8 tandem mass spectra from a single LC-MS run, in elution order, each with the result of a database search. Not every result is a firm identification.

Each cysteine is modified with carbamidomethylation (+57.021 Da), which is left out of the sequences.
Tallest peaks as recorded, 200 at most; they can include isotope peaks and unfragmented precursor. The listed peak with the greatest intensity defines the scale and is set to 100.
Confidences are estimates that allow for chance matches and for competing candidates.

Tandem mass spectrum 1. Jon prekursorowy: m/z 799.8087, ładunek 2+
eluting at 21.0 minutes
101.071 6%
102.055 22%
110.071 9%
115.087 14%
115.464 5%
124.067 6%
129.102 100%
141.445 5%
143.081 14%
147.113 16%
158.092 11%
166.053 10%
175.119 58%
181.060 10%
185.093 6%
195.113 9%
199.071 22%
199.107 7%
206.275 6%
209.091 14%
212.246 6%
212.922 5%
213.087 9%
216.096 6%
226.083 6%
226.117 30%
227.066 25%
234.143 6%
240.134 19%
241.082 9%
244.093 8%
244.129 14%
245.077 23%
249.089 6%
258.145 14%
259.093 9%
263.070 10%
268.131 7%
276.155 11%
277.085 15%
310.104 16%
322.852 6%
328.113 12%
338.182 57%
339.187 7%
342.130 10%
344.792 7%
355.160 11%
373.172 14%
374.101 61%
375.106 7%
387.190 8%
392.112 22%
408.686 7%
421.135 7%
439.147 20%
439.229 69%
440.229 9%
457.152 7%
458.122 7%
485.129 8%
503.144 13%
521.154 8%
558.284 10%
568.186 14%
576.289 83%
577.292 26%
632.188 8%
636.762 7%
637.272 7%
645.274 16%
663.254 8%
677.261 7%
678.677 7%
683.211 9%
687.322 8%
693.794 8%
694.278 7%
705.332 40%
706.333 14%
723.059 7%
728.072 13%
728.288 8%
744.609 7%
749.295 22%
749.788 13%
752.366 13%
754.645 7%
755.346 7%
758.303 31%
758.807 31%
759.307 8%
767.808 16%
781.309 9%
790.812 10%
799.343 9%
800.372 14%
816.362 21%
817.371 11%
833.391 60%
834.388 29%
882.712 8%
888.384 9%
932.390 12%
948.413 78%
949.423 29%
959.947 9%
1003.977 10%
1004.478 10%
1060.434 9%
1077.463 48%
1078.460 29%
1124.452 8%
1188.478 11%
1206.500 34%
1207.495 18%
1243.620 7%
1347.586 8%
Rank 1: EDM[Oxidation]EEDQEHTYR via the M+1 peak
Reliability: 0.99
Theoretical neutral mass: 1596.5998 Da
Organism: Homo sapiens
Explained peaks:
175.119	y1
338.182	y2
439.229	y3
576.289	y4
705.332	y5
833.391	y6
948.413	y7
1077.463	y8
1206.500	y9
245.077	b2
392.112	b3
521.154	b4
158.092	y1-NH3
687.322	y5-H2O
816.362	y6-NH3
408.686	y6-NH3²⁺
1060.434	y8-NH3
227.066	b2-H2O
328.113	b3-CH4SO
374.101	b3-H2O
457.152	b4-CH4SO
503.144	b4-H2O
632.188	b5-H2O
102.055	a1
216.096	internal-DQ-CO
241.082	internal-EE-H2O
244.093	internal-DQ
249.089	internal-M[Oxidation]E-CO
259.093	internal-EE
263.070	internal-DM[Oxidation]
277.085	internal-M[Oxidation]E
101.071	imm(Q)
110.071	imm(H)
339.187	y2 13C
375.106	b3-H2O 13C
440.229	y3 13C
577.292	y4 13C
706.333	y5 13C
817.371	y6-NH3 13C
834.388	y6 13C
949.423	y7 13C
1078.460	y8 13C
1207.495	y9 13C

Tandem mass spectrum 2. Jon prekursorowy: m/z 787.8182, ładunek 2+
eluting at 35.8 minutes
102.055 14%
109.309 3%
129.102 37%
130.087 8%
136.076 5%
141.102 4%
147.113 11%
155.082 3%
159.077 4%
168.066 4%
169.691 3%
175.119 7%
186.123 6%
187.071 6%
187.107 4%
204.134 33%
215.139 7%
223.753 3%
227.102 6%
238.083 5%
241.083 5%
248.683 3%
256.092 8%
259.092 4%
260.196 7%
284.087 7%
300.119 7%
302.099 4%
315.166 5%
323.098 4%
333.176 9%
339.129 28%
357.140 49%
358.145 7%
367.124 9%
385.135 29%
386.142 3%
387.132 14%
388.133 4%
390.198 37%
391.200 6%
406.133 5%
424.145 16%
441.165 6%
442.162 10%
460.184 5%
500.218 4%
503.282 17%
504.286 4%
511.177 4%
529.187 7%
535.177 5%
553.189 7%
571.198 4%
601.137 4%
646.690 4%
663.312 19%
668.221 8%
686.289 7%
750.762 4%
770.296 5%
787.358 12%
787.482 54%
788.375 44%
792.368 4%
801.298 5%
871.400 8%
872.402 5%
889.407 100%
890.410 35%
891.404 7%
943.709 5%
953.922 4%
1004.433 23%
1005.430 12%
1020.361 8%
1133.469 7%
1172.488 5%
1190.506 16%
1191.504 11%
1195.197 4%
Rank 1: TD[Dehydrated]GEGEDPECLGEGK
Reliability: 0.75
Competing matches: T[Dehydrated]DGEGEDPECLGEGK (prob. 0.10)
The doubt is over which residue is modified.
Organism: Homo sapiens
Explained peaks, assuming the first:
147.113	y1
204.134	y2
333.176	y3
390.198	y4
503.282	y5
663.312	y6
889.407	y8
1004.433	y9
1133.469	y10
1190.506	y11
256.092	b3
385.135	b4
571.198	b6
129.102	y1-H2O
130.087	y1-NH3
186.123	y2-H2O
187.107	y2-NH3
315.166	y3-H2O
871.400	y8-H2O
1172.488	y11-H2O
238.083	b3-H2O
367.124	b4-H2O
424.145	b5-H2O
553.189	b6-H2O
668.221	b7-H2O
357.140	a4
159.077	internal-GE-CO
187.071	internal-GE
227.102	internal-PE
284.087	internal-D[Dehydrated]GE
302.099	internal-GED
387.132	internal-PEC
460.184	internal-ECLG
500.218	internal-PECL
102.055	imm(E)
358.145	a4 13C
386.142	b4 13C
388.133	internal-PEC 13C
391.200	y4 13C
504.286	y5 13C
872.402	y8-H2O 13C
890.410	y8 13C
1005.430	y9 13C
1191.504	y11 13C

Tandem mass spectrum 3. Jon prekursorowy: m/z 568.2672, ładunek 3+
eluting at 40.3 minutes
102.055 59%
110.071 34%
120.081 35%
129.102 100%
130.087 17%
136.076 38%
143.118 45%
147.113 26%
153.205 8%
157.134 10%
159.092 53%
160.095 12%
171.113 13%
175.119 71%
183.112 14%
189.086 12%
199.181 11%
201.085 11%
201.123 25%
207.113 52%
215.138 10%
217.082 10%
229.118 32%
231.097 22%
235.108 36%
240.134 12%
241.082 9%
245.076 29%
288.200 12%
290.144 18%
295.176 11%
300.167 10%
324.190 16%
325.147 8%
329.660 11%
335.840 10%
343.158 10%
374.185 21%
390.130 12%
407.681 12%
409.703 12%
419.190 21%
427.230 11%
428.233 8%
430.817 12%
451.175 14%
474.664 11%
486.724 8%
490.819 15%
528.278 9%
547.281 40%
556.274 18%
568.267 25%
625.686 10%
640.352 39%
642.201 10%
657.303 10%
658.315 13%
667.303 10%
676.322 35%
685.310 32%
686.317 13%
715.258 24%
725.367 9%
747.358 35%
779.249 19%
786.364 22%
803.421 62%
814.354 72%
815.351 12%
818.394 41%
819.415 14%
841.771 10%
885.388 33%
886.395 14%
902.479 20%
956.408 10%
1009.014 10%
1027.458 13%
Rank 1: [Formyl]-RLEEEEAAAEKEDR
Reliability: 0.70
Explained peaks:
175.119	y1
290.144	y2
419.190	y3
547.281	y4
676.322	y5
747.358	y6
374.185	y6²⁺
818.394	y7
409.703	y7²⁺
427.230	b3
556.274	b4
685.310	b5
343.158	b5²⁺
814.354	b6
407.681	b6²⁺
885.388	b7
1027.458	b9
658.315	y5-H2O
329.660	y5-H2O²⁺
667.303	b5-H2O
528.278	a4
786.364	a6
568.267	parent³⁺
102.055	imm(E)
686.317	b5 13C
815.351	b6 13C
886.395	b7 13C

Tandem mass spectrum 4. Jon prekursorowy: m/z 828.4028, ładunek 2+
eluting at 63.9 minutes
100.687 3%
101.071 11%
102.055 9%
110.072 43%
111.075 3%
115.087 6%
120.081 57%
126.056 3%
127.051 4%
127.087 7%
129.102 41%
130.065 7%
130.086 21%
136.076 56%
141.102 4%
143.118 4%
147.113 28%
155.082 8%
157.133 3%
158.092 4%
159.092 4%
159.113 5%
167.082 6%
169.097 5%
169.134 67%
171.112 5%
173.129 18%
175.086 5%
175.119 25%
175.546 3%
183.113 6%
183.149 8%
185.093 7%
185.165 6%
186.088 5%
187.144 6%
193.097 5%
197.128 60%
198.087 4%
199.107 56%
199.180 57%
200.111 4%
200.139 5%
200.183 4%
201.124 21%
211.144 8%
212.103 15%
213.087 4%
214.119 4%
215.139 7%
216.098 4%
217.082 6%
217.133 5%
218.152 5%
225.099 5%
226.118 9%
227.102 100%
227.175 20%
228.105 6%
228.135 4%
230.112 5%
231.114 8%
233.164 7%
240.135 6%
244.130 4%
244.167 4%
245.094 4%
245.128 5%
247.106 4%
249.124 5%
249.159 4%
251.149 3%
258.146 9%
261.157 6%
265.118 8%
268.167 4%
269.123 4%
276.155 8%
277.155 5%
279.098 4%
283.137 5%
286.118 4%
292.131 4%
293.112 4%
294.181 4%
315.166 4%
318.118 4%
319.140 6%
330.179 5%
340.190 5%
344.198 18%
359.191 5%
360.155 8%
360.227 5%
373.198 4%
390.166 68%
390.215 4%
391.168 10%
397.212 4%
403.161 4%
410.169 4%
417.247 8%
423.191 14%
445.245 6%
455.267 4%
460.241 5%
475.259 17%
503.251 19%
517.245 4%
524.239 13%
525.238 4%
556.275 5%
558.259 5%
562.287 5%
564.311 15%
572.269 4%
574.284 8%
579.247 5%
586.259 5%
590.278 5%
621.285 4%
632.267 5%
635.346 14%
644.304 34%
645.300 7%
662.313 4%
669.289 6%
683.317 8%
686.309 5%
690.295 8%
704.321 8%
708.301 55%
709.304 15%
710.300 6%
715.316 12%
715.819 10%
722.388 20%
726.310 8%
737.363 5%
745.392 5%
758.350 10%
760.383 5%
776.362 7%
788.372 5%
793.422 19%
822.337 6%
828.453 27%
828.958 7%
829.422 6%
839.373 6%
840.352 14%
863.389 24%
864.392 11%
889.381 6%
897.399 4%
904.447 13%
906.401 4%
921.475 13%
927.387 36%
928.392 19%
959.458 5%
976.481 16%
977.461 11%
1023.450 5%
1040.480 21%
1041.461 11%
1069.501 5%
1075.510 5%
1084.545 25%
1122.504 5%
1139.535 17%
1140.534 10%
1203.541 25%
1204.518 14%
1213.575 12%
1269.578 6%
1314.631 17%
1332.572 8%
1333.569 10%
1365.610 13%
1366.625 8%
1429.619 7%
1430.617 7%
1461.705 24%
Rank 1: ILPEYLSNW[Oxidation]TM[Oxidation]EK
Reliability: 0.90
Theoretical neutral mass: 1654.7913 Da
Organism: Homo sapiens
Explained peaks:
147.113	y1
276.155	y2
423.191	y3
524.239	y4
726.310	y5
840.352	y6
927.387	y7
1040.480	y8
1203.541	y9
1332.572	y10
1429.619	y11
715.316	y11²⁺
227.175	b2
129.102	y1-H2O
130.086	y1-NH3
258.146	y2-H2O
359.191	y3-CH4SO
460.241	y4-CH4SO
662.313	y5-CH4SO
708.301	y5-H2O
776.362	y6-CH4SO
822.337	y6-H2O
863.389	y7-CH4SO
1023.450	y8-NH3
1139.535	y9-CH4SO
683.317	y11-CH4SO²⁺
199.180	a2
315.166	internal-LSN
390.166	internal-PEY
503.251	internal-LPEY
590.278	internal-PEYLS
704.321	internal-PEYLSN
102.055	imm(E)
136.076	imm(Y)
159.092	imm(W)
200.183	a2 13C
391.168	internal-PEY 13C
525.238	y4 13C
709.304	y5-H2O 13C
715.819	y11²⁺ 13C
864.392	y7-CH4SO 13C
928.392	y7 13C
1140.534	y9-CH4SO 13C
1333.569	y10 13C
1430.617	y11 13C

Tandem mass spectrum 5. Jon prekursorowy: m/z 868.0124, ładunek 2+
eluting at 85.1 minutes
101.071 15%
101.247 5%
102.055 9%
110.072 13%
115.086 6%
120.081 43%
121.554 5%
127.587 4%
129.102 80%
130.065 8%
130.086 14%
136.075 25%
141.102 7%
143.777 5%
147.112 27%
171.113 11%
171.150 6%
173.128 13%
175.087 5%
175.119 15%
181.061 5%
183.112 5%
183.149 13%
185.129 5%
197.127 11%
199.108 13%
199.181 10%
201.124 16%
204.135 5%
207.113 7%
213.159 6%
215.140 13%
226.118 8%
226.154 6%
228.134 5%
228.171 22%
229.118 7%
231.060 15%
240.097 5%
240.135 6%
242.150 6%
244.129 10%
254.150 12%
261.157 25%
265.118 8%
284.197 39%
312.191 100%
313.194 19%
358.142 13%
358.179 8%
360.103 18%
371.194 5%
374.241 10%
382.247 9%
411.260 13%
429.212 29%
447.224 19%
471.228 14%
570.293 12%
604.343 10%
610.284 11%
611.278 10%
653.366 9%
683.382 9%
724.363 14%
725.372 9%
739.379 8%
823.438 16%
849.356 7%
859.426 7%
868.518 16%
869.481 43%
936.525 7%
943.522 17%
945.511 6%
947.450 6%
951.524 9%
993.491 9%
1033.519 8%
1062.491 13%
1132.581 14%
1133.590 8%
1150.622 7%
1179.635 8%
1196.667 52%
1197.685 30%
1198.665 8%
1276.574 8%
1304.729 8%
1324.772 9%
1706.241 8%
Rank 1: [Formyl]-VAIVKPGVPMEIVLNK
Reliability: 0.90
Theoretical neutral mass: 1734.0114 Da
Organism: Homo sapiens
Explained peaks:
147.112	y1
261.157	y2
374.241	y3
943.522	y8
1196.667	y11
1324.772	y12
199.108	b2
312.191	b3
411.260	b4
129.102	y1-H2O
130.086	y1-NH3
244.129	y2-NH3
1179.635	y11-NH3
171.113	a2
284.197	a3
254.150	internal-PGV
358.142	internal-PME
382.247	internal-VKPG
471.228	internal-PMEI
570.293	internal-PMEIV
683.382	internal-PMEIVL
102.055	imm(E)
313.194	b3 13C

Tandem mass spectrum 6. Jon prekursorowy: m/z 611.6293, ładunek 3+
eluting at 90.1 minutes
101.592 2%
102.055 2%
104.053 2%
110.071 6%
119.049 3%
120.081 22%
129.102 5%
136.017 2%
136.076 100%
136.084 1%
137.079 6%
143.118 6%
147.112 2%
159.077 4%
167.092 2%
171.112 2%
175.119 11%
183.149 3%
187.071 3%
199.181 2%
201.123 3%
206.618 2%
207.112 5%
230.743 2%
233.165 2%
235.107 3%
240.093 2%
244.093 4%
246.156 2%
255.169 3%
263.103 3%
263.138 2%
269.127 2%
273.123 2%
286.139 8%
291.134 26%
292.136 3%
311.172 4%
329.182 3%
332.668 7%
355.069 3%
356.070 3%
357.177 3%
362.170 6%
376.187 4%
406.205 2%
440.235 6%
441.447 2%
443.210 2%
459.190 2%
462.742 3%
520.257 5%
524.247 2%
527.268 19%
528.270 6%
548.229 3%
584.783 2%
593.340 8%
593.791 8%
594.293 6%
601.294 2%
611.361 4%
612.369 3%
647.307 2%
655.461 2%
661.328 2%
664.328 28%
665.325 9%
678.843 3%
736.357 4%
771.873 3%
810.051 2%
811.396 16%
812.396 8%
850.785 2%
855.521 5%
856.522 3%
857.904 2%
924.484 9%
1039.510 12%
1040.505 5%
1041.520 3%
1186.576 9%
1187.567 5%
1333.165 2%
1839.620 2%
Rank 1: [Formyl]-VYADGIFDLFHSGHAR
Reliability: 0.80
Explained peaks:
175.119	y1
246.156	y2
440.235	y4
527.268	y5
664.328	y6
332.668	y6²⁺
811.396	y7
406.205	y7²⁺
924.484	y8
462.742	y8²⁺
1039.510	y9
520.257	y9²⁺
1186.576	y10
593.791	y10²⁺
678.843	y12²⁺
736.357	y13²⁺
771.873	y14²⁺
291.134	b2
362.170	b3
647.307	b6
584.783	y10-H2O²⁺
273.123	b2-H2O
459.190	b4-H2O
263.138	a2
143.118	internal-GI-CO
159.077	internal-AD-CO
171.112	internal-GI
187.071	internal-AD
207.112	internal-YA-CO
235.107	internal-YA
244.093	internal-ADG
263.103	internal-FD
286.139	internal-DGI
357.177	internal-ADGI
376.187	internal-IFD
110.071	imm(H)
120.081	imm(F)
136.076	imm(Y)
137.079	imm(Y) 13C
292.136	b2 13C
528.270	y5 13C
594.293	y10²⁺ 13C
665.325	y6 13C
812.396	y7 13C
1040.505	y9 13C

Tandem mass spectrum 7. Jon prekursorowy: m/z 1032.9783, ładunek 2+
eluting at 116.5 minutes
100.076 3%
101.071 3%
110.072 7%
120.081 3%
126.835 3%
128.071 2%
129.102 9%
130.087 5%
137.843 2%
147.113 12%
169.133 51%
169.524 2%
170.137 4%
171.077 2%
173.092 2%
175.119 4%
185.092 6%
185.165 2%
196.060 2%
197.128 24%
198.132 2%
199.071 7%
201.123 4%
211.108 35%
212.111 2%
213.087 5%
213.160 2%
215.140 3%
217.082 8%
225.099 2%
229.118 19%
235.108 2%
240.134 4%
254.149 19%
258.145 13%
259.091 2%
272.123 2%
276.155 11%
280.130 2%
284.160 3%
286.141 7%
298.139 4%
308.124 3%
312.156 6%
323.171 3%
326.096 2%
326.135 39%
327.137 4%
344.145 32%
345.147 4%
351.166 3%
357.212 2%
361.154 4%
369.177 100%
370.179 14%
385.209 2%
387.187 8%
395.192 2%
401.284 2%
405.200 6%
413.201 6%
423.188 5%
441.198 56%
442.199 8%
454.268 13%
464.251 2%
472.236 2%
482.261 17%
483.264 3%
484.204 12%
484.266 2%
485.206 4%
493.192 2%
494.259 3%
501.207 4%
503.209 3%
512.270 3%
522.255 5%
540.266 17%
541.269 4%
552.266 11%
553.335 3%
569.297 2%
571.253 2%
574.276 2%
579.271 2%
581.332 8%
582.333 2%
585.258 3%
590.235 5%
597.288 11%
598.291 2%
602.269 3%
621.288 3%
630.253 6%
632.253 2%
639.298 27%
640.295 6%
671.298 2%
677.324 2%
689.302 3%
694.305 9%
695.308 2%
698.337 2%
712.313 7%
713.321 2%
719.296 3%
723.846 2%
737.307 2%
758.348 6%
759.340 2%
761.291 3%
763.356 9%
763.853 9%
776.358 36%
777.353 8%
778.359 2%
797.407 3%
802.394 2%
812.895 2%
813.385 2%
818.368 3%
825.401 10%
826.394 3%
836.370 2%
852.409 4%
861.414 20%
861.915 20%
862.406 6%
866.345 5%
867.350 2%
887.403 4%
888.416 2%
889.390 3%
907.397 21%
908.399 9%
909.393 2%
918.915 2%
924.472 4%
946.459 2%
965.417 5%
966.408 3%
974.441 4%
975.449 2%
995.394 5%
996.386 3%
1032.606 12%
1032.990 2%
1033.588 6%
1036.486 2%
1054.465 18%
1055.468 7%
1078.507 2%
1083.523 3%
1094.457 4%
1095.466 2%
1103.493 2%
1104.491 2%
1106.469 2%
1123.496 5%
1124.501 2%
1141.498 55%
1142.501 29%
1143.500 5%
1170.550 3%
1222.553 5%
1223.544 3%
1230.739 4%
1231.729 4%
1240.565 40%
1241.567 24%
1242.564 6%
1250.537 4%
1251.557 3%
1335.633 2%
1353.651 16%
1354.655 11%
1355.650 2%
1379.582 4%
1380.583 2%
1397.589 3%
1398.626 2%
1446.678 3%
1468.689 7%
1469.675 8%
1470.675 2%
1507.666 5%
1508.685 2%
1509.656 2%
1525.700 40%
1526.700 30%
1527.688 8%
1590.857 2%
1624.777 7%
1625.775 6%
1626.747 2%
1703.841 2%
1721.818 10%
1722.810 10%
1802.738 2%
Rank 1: [Formyl]-VTDPVGDIVSFMHSFEEK
Reliability: 0.90
Theoretical neutral mass: 2063.9510 Da
Organism: Homo sapiens
Explained peaks:
147.113	y1
276.155	y2
405.200	y3
552.266	y4
639.298	y5
776.358	y6
907.397	y7
1054.465	y8
1141.498	y9
571.253	y9²⁺
1240.565	y10
1353.651	y11
677.324	y11²⁺
1468.689	y12
1525.700	y13
763.356	y13²⁺
1624.777	y14
812.895	y14²⁺
1721.818	y15
861.414	y15²⁺
128.071	b1
229.118	b2
344.145	b3
441.198	b4
540.266	b5
597.288	b6
712.313	b7
825.401	b8
924.472	b9
129.102	y1-H2O
130.087	y1-NH3
258.145	y2-H2O
387.187	y3-H2O
621.288	y5-H2O
758.348	y6-H2O
889.390	y7-H2O
1123.496	y9-H2O
1222.553	y10-H2O
1335.633	y11-H2O
852.409	y15-H2O²⁺
211.108	b2-H2O
326.135	b3-H2O
423.188	b4-H2O
522.255	b5-H2O
579.271	b6-H2O
694.305	b7-H2O
100.076	a1
201.123	a2
413.201	a4
512.270	a5
569.297	a6
797.407	a8
1032.990	parent²⁺
169.133	internal-PV-CO
185.092	internal-DP-CO
185.165	internal-IV-CO
197.128	internal-PV
199.071	internal-TD-H2O
213.087	internal-DP
213.160	internal-IV
217.082	internal-TD
225.099	internal-HS
235.108	internal-SF
254.149	internal-PVG
259.091	internal-EE
272.123	internal-VGD
286.141	internal-GDI
312.156	internal-DPV
369.177	internal-DPVG
385.209	internal-VGDI
482.261	internal-PVGDI
493.192	internal-SFEE
501.207	internal-HSFE
503.209	internal-SFMH
581.332	internal-PVGDIV
110.072	imm(H)
120.081	imm(F)
170.137	internal-PV-CO 13C
198.132	internal-PV 13C
212.111	b2-H2O 13C
327.137	b3-H2O 13C
345.147	b3 13C
370.179	internal-DPVG 13C
442.199	b4 13C
483.264	internal-PVGDI 13C
484.266	internal-PVGDI 13C2
541.269	b5 13C
582.333	internal-PVGDIV 13C
598.291	b6 13C
695.308	b7-H2O 13C
713.321	b7 13C
763.853	y13²⁺ 13C
861.915	y15²⁺ 13C
908.399	y7 13C
1055.468	y8 13C
1124.501	y9-H2O 13C
1142.501	y9 13C
1143.500	y9 13C2
1241.567	y10 13C
1242.564	y10 13C2
1354.655	y11 13C
1355.650	y11 13C2
1526.700	y13 13C
1625.775	y14 13C
1722.810	y15 13C

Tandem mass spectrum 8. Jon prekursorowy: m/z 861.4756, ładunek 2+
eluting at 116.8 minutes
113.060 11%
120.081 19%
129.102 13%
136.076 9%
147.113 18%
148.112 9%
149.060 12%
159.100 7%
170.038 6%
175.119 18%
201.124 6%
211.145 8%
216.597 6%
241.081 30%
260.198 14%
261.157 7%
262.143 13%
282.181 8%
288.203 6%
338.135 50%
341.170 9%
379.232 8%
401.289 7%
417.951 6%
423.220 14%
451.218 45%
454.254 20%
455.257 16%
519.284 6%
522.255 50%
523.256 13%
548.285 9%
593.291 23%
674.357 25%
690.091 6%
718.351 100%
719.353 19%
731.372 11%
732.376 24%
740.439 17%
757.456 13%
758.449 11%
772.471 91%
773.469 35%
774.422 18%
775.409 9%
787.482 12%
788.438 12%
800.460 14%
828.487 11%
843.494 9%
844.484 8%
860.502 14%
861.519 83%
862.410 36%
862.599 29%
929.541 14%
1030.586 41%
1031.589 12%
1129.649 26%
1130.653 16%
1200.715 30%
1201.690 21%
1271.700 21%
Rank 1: [Formyl]-DPPLAAVTTAVQELLR
Reliability: 0.90
Theoretical neutral mass: 1720.9360 Da
Organism: Homo sapiens
Explained peaks:
175.119	y1
288.203	y2
401.289	y3
757.456	y6
828.487	y7
929.541	y8
1030.586	y9
1129.649	y10
241.081	b2
338.135	b3
451.218	b4
522.255	b5
593.291	b6
674.357	b7-H2O
423.220	a4
201.124	internal-VT
211.145	internal-PL
282.181	internal-PLA
379.232	internal-PPLA
523.256	b5 13C
1031.589	y9 13C
1130.653	y10 13C

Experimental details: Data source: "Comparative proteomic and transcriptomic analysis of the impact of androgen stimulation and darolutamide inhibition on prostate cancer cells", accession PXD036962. Sample species: Homo sapiens. Androgen-sensitive VCaP prostate cancer cells were stimulated with the synthetic androgen R1881 and treated with the AR antagonist darolutamide, and profiled by label-free proteomics at two time points. The study compares protein responses with transcript responses to androgen stimulation and AR inhibition. VCaP cells lysed in 5% SDS, trypsin digestion (S-trap), high-pH reverse phase fractionation into 6 fractions, 2 h nanoLC-MS/MS on Q Exactive Plus, label-free quantification with MaxQuant. Recorded for this sample: strain: VCaP; material: prostate cancer cell line. Protease used: trypsin. Fragmentation by HCD; spectra measured on Q Exactive Plus.